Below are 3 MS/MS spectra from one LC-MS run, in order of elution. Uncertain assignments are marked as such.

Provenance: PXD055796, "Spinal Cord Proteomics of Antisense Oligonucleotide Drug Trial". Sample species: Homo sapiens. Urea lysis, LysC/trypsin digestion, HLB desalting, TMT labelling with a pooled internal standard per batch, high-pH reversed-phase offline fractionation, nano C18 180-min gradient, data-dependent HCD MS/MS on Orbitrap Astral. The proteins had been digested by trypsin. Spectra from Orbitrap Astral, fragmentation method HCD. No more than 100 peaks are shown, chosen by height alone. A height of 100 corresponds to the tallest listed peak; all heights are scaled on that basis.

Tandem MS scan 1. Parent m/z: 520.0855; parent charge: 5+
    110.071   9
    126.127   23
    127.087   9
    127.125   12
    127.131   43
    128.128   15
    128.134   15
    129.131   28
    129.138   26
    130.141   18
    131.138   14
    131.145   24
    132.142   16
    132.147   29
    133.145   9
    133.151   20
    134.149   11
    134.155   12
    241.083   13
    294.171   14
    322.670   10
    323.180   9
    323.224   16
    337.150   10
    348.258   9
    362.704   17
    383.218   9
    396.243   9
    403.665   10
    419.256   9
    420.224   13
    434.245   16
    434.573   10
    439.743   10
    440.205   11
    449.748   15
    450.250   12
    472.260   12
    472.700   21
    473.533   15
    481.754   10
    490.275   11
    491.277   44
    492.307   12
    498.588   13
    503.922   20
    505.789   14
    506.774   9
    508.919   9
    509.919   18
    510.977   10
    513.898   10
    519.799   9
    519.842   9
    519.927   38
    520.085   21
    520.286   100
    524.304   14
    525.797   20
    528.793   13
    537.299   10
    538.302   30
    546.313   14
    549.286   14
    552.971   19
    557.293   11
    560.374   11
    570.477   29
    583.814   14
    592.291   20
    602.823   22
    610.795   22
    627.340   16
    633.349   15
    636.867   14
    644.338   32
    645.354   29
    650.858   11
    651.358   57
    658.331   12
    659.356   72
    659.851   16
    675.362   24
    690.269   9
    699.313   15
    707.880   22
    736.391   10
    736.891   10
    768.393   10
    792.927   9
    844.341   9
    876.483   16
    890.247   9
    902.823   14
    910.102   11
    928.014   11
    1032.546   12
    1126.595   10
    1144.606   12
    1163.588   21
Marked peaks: 490.275 -> y6^2; 525.797 -> y7^2 +A; 383.218 -> y8^3 +P; 602.823 -> y9^2 +G; 659.356 -> y10^2 +P[Oxidation]; 707.880 -> y11^2 +P; 472.260 -> y11^3; 736.391 -> y12^2 +G; 928.014 -> y16^2; 651.358 -> y17^3 +P; 491.277 -> b2 +[TMTpro]-GE; 645.354 -> b4 +PG; 627.340 -> b4-H2O; 520.085 -> prec^5; 538.302 -> internal PVGVQG; 126.127 -> tag reporter; 127.125 -> tag reporter; 127.131 -> tag reporter; 128.128 -> tag reporter; 128.134 -> tag reporter; 129.131 -> tag reporter; 129.138 -> tag reporter; 130.141 -> tag reporter; 131.138 -> tag reporter; 131.145 -> tag reporter; 132.142 -> tag reporter; 132.147 -> tag reporter; 133.145 -> tag reporter; 133.151 -> tag reporter; 134.149 -> tag reporter; 134.155 -> tag reporter; 736.891 -> y12^2 isotope
Candidates:
#1 [TMTpro]-GEPGPVGVQGPP[Oxidation]GPAGEEGK[TMTpro]R (60%)
Measured neutral mass: 2595.391 Da

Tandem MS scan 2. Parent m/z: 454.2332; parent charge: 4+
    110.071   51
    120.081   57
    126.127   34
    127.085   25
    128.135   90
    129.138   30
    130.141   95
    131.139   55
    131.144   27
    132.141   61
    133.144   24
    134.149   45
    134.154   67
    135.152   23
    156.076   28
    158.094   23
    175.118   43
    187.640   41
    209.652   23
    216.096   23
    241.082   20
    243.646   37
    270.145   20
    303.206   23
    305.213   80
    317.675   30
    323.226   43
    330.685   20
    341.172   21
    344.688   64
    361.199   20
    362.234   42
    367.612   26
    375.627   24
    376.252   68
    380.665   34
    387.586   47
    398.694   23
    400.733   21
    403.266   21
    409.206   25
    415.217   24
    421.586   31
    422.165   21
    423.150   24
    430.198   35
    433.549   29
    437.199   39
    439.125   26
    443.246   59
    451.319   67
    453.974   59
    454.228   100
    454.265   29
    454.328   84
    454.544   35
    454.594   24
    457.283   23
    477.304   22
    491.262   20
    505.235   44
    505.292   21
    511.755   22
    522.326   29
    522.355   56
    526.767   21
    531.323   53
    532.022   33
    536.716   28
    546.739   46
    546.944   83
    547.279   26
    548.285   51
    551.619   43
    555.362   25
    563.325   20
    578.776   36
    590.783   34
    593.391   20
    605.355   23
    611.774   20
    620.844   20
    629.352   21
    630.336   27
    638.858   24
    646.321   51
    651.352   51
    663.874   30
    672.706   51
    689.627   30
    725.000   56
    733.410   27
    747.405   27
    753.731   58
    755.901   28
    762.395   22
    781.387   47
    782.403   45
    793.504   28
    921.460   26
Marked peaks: 175.118 -> y1 +R; 361.199 -> y2 +W; 781.387 -> y5 +PHW; 590.783 -> y9^2; 376.252 -> b1 +[TMTpro]-A; 505.292 -> b2 +E; 762.395 -> b4 +QE; 158.094 -> y1-NH3; 477.304 -> a2; 605.355 -> a3; 110.071 -> H immonium; 305.213 -> cleaved tag; 126.127 -> tag reporter; 128.135 -> tag reporter; 129.138 -> tag reporter; 130.141 -> tag reporter; 131.139 -> tag reporter; 131.144 -> tag reporter; 132.141 -> tag reporter; 133.144 -> tag reporter; 134.149 -> tag reporter; 134.154 -> tag reporter; 135.152 -> tag reporter
Candidates:
#1 [TMTpro]-AEQEAQAPHWWR picked at isotope +1 (65%)
Measured neutral mass: 1812.904 Da (M+1 peak)

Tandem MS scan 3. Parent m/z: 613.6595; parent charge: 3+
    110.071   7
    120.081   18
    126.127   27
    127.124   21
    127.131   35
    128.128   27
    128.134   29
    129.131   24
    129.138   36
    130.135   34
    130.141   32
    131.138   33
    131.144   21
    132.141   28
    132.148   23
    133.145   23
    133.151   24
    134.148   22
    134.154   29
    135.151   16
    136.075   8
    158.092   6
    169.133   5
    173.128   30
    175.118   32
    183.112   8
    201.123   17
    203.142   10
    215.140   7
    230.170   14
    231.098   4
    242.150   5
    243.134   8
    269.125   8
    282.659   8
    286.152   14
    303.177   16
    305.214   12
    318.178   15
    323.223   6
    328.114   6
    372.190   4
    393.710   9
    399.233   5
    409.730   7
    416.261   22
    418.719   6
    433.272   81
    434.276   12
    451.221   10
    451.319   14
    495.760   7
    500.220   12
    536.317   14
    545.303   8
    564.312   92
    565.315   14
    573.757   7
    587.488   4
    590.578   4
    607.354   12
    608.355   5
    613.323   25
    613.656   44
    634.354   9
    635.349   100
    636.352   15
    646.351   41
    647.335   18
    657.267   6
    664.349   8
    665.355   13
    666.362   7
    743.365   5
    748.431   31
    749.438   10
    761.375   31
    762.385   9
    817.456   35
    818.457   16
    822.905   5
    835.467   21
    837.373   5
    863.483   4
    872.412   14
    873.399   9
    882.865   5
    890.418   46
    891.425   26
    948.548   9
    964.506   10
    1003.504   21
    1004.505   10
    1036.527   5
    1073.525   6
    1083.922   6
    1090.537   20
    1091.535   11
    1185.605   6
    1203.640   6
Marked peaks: 175.118 -> y1 +R; 303.177 -> y2 +Q; 416.261 -> y3 +L; 545.303 -> y4 +E; 646.351 -> y5 +T; 761.375 -> y6 +D; 890.418 -> y7 +E; 1003.504 -> y8 +L; 1090.537 -> y9 +S; 433.272 -> b1 +[TMTpro]-Q; 564.312 -> b2 +M; 635.349 -> b3 +A; 748.431 -> b4 +L; 835.467 -> b5 +S; 948.548 -> b6 +L; 158.092 -> y1-NH3; 286.152 -> y2-NH3; 399.233 -> y3-NH3; 743.365 -> y6-H2O; 372.190 -> y6-H2O^2; 872.412 -> y7-H2O; 873.399 -> y7-NH3; 1185.605 -> y10-H2O; 817.456 -> b5-H2O; 536.317 -> a2; 607.354 -> a3; 613.323 -> prec^3; 173.128 -> internal LS-CO; 183.112 -> internal LS-H2O; 201.123 -> internal LS; 215.140 -> internal LE-CO; 231.098 -> internal TE; 242.150 -> internal LQ; 243.134 -> internal LE; 305.214 -> cleaved tag; 126.127 -> tag reporter; 127.124 -> tag reporter; 127.131 -> tag reporter; 128.128 -> tag reporter; 128.134 -> tag reporter; 129.131 -> tag reporter; 129.138 -> tag reporter; 130.135 -> tag reporter; 130.141 -> tag reporter; 131.138 -> tag reporter; 131.144 -> tag reporter; 132.141 -> tag reporter; 132.148 -> tag reporter; 133.145 -> tag reporter; 133.151 -> tag reporter; 134.148 -> tag reporter; 134.154 -> tag reporter; 135.151 -> tag reporter; 434.276 -> b1 isotope; 565.315 -> b2 isotope; 608.355 -> a3 isotope; 613.656 -> prec^3 isotope; 636.352 -> b3 isotope; 749.438 -> b4 isotope; 762.385 -> y6 isotope; 818.457 -> b5-H2O isotope; 891.425 -> y7 isotope; 1004.505 -> y8 isotope; 1091.535 -> y9 isotope
Candidates:
#1 [TMTpro]-QMALSLEDTELQR picked at isotope +1 (99%)
Modifications: a TMTpro tag on the N-terminus
Protein match: Isoform 2 of Rhotekin (RTKN, Q9BST9-2)
Location: 18-30
Taxon: Homo sapiens
Measured neutral mass: 1837.957 Da (M+1 peak)
Residues whose order the peaks leave open: none